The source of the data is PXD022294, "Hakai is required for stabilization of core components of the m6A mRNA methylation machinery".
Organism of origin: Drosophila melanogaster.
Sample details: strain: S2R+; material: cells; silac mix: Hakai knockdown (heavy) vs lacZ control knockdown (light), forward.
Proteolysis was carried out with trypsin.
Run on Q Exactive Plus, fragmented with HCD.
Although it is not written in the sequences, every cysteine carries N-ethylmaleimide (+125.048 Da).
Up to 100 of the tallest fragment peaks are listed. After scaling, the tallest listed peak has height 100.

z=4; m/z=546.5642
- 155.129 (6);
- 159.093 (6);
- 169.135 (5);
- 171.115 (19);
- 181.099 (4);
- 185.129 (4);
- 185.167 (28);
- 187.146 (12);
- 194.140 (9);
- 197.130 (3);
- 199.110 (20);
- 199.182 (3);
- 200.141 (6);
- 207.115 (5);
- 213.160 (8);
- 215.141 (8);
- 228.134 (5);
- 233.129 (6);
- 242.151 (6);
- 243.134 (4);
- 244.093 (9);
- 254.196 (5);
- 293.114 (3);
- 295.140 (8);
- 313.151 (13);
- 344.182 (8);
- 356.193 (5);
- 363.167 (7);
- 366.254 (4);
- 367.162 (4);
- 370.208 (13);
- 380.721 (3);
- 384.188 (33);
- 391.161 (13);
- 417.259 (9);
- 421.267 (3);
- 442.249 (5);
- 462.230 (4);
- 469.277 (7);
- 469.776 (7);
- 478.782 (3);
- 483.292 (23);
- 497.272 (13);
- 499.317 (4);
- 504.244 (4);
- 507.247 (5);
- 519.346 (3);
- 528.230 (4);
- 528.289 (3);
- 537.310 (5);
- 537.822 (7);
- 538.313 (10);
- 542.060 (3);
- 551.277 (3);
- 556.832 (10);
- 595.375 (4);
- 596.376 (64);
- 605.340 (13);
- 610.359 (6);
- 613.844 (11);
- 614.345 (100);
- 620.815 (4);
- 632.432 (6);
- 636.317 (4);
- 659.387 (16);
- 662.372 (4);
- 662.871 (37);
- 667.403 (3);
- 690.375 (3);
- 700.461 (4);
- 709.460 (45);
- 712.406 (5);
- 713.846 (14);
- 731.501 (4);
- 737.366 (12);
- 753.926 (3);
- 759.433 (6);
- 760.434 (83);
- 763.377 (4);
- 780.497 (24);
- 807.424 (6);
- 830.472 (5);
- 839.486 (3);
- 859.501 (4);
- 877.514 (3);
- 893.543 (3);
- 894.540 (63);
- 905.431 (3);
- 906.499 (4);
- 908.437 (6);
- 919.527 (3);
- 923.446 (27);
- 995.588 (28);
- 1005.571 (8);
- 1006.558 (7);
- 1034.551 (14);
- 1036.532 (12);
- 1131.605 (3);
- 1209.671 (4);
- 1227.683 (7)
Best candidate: GK(+8)GAVLR(+10)PSLDDPVTIEYVK(+8), probability 99%
PTMs: a heavy SILAC label on K2, a heavy SILAC label on R7 and a heavy SILAC label on K20 | Elemental formula: C79[13C]18H161N17[15N]8O30 | Precursor error: +3.2 ppm | Share of listed intensity explained: 33% | Backbone bonds with an ion: 12 of 19 | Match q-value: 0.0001 | Protein's organism: Drosophila melanogaster | Neutral mass: 2182.228 Da
Ion assignments: 155.129: y1, 194.140: b2, 228.134: int(GAV), 254.196: y2, 344.182: int(TIE), 380.721: y6^2, 417.259: y3, 421.267: b5, 442.249: b13^3, 469.776: y8-H2O^2, 478.782: y8^2, 499.317: b10^2, 507.247: int(TIEY), 528.230: int(PSLDD), 528.289: y4-H2O, 542.060: p-H2O^4, 556.832: b11^2, 605.340: b12-H2O^2, 614.345: b12^2, 659.387: y5, 662.871: b13^2, 700.461: b7, 712.406: b14^2, 753.926: b15-H2O^2, 760.434: y6, 859.501: y7, 1209.671: b12-H2O, 1227.683: b12